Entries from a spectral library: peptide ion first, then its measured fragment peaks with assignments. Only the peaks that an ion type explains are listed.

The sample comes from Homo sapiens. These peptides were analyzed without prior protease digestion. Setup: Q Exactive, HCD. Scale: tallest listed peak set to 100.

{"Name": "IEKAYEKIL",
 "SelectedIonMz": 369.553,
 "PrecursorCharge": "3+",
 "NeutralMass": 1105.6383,
 "mz": [86.097, 132.102, 84.081, 488.280, 497.284, 136.076, 605.330, 84.045, 102.055, 422.731, 736.424, 215.138, 432.764, 245.186, 225.122, 177.112],
 "rel_int": [100, 14, 9, 8, 8, 7, 5, 4, 4, 4, 4, 4, 3, 3, 3, 3],
 "ion": ["immonium L/I", "y1", "immonium K-17", "b8^2+", "y8^2+", "immonium Y", "b5", "immonium E-18", "immonium E", "b7-18^2+", "y6", "a2", "y7^2+", "y2", "b2-18", "b3-18^2+"]}
Est. probability: 99%

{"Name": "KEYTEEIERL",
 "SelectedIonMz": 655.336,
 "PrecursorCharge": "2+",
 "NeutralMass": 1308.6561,
 "mz": [1052.529, 1181.570, 646.826, 240.134, 132.102, 889.466, 788.415, 258.144, 136.076, 102.055, 101.108, 421.208, 589.793, 659.371, 530.324],
 "rel_int": [100, 66, 61, 56, 43, 41, 25, 21, 21, 20, 15, 15, 14, 14, 13],
 "ion": ["y8", "y9", "precursor-17^2+", "b2-18", "y1", "y7", "y6", "b2", "immonium Y", "immonium E", "a1", "b3", "b9^2+", "y5", "y4"]}
Est. probability: 99%

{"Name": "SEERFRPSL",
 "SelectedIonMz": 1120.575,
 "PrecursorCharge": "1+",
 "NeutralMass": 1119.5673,
 "mz": [1103.552, 1102.566, 904.500, 775.456, 805.396, 619.355, 971.475, 472.290, 989.470, 887.476, 886.492, 972.463, 502.229],
 "rel_int": [100, 45, 32, 20, 19, 9, 6, 2, 2, 2, 1, 1, 1],
 "ion": ["precursor-17", "precursor-18", "y7", "y6", "b6", "y5", "b8-18", "y4", "b8", "y7-17", "y7-18", "b8-17", "b4"]}
Est. probability: 99%

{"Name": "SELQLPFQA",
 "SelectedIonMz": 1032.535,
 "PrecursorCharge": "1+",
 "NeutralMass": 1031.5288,
 "mz": [462.235, 373.187, 218.114, 458.224, 571.310, 575.320, 86.097, 242.150, 330.166, 217.082, 445.208, 200.103, 245.129, 120.081, 243.134, 553.298, 440.213, 554.287, 365.182, 101.071, 441.199, 371.191, 211.144, 1014.525, 84.045, 215.140, 943.489, 183.148, 217.132],
 "rel_int": [100, 28, 26, 22, 20, 20, 17, 15, 12, 9, 8, 8, 8, 7, 7, 7, 6, 6, 5, 5, 4, 4, 4, 4, 3, 3, 3, 3, 3],
 "ion": ["y4", "int(PFQ)", "y2", "b4", "b5", "y5", "immonium L/I", "int(LQ)", "b3", "b2", "y4-17", "y2-18", "int(PF)", "immonium F", "int(EL)", "b5-18", "b4-18", "b5-17", "y3", "immonium Q", "b4-17", "int(ELQ)", "int(LP)", "precursor-18", "immonium E-18", "int(EL-28)", "b8", "int(LP-28)", "int(PF-28)"]}
Est. probability: 99%